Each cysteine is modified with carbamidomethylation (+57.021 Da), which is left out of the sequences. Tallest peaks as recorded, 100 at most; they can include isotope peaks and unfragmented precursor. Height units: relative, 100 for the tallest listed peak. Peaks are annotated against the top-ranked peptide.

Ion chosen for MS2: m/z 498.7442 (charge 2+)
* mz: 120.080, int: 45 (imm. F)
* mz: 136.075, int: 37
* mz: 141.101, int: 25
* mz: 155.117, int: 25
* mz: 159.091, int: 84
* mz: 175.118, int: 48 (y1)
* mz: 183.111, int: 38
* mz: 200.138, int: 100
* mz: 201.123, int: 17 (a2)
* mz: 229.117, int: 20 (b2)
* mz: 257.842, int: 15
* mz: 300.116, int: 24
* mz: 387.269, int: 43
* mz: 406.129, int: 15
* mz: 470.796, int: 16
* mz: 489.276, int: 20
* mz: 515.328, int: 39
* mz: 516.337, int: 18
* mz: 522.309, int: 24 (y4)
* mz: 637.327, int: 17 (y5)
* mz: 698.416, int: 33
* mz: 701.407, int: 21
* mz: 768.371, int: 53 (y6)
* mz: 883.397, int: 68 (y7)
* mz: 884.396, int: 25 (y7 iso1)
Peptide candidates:
#1 IDMDSIFR: 99%
Mods: none
Molecular formula: C43H69N11O14S
Theoretical neutral mass: 995.4746 Da
Error: -0.8 ppm
Matched intensity: 36%
Bonds covered: 5 of 7
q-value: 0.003
From protein: Inactive angiotensin-converting enzyme-related protein (acn-1, Q18581)
Protein positions: 302-309
Species: Caenorhabditis elegans

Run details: Species: Caenorhabditis elegans. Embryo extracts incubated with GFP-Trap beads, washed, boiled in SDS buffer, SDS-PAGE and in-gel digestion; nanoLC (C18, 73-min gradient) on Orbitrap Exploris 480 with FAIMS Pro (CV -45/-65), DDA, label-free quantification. Experimental condition: material: embryos; treatment: heat stress (26 °C); extract: GFP-Trap immunoprecipitation. enzyme=trypsin. MS/MS on Orbitrap Exploris 480, fragmentation by HCD.